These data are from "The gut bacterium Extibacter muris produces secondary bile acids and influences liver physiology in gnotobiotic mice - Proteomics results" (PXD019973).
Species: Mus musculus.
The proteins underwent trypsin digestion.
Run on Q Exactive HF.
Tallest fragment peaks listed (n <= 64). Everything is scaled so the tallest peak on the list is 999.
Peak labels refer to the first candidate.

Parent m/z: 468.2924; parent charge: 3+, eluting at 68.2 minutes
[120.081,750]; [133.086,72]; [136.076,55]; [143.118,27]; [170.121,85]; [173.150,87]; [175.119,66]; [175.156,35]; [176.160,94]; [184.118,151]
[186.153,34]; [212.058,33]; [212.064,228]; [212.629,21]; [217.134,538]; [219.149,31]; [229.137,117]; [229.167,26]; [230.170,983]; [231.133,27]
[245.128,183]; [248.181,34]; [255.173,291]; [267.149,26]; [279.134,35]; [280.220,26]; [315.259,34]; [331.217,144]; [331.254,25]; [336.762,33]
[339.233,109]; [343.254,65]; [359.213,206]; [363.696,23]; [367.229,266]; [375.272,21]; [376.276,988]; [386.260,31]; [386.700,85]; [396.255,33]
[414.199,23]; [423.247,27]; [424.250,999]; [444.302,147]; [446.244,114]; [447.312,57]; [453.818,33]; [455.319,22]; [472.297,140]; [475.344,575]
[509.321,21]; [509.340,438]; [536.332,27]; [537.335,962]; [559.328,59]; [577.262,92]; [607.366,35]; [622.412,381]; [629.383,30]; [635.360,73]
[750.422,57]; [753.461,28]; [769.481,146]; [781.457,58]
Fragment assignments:
  120.081 Imm-F
  184.118 b1^2
  212.629 b2^2
  217.134 int PF-28
  230.170 intact tag
  245.128 int PF
  339.233 a1
  367.229 b1
  376.276 y1
  396.255 a2
  424.250 b2
  475.344 y2
  509.340 a3
  537.335 b3
  622.412 y3
  753.461 a5
  769.481 y4
  781.457 b5
Rank 1: [TMT6plex]-HGIPFFVK[TMT6plex] (99%)
Chemical formula: C64[13C]8H109N13[15N]2O13
Calculated monoisotopic mass: 1401.8538 Da
Explained intensity: 71%
Bond coverage: 7 of 7
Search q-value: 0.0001
Order taken from the database: none